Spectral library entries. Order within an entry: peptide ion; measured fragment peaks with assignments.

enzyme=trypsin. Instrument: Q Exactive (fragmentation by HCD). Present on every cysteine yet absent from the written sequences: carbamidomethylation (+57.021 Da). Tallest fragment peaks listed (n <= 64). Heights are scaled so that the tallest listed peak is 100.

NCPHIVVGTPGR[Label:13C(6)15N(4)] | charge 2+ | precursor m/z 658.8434
101.071 16
110.072 38 imm H
120.081 14
132.077 56
133.044 10 imm C(cam)
136.076 40
137.107 12
137.116 89
143.118 10
155.082 10 int. PG
155.128 14
160.044 10
166.063 12
169.133 17
178.053 12
185.128 48 y1
197.130 16
199.181 12
201.123 13
202.605 10
233.132 18
235.120 81 int. PH
251.147 10
261.127 16
275.082 45 b2
321.178 11
348.206 11 y7(2+)
473.280 19 y9(2+)
497.270 34 y5
509.193 15 b4
521.804 38 y10(2+)
561.312 12
578.341 12
596.339 19 y6
617.349 13
622.271 14 b5
625.846 13
626.345 14
695.409 100 y7
696.402 16
758.343 12
762.456 17
808.492 62 y8
925.519 15
926.519 19
985.441 13
1042.592 47 y10
1054.549 32
Match probability: 0.99